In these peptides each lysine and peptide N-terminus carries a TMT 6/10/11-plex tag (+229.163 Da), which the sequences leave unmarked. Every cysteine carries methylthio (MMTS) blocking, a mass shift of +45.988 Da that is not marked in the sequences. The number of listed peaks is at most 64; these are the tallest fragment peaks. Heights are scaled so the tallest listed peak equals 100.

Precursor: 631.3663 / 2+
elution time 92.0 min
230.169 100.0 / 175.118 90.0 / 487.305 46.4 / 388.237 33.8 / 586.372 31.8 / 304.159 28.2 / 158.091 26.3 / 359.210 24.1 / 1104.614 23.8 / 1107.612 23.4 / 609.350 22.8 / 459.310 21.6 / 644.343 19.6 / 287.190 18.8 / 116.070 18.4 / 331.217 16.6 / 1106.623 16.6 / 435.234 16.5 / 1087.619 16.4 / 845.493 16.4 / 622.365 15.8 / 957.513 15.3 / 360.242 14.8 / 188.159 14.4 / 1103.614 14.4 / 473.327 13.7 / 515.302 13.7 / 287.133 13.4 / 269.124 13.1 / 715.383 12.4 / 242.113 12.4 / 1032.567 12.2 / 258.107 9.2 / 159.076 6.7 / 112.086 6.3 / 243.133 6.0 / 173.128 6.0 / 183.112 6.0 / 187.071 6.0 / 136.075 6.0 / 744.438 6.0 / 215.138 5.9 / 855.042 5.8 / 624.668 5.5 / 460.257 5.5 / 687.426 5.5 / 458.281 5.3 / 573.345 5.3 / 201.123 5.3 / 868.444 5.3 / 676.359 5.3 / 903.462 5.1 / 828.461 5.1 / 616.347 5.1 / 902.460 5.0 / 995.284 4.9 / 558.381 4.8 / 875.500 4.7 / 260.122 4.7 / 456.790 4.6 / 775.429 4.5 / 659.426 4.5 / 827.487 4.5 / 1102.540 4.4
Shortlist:
* GTVVTGTLER | confident, 99%
Elemental formula: C51[13C]4H97N14[15N]O18; Theoretical neutral mass: 1260.7241 Da; Matched intensity: 60%; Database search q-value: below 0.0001; Neutral mass: 1260.718 Da; Stretches of unproven order: none
Matched peaks: immonium R-NH3 112.086; y_1-NH3 158.091; internal TG 159.076; internal TV-CO 173.128; y_1 175.118; internal TV-H2O 183.112; internal TV 201.123; internal TL 215.138; intact tag 230.169; internal TGT-H2O 242.113; internal LE 243.133; internal TGT 260.122; y_2-NH3 287.133; b_1 287.190; y_2 304.159; a_2 360.242; b_2 388.237; a_3 459.310; b_3 487.305; a_4 558.381; b_4 586.372; precursor-H2O++ 622.365; a_5 659.426; y_6 676.359; b_5 687.426; b_6 744.438; y_7 775.429; b_7-H2O 827.487; b_7 845.493; b_9 1087.619
Apparently also in the isolation window: EVGEALEER/2 at m/z 630.83, with b_2 458.281; b_3 515.302; b_4 644.343; b_5 715.383; b_6 828.461

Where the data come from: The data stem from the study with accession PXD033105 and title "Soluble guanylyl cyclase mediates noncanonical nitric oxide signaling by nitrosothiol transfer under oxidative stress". The study's record names Mus musculus and Rattus norvegicus. Protein digestion was performed with trypsin. The measurements were made on Q Exactive HF.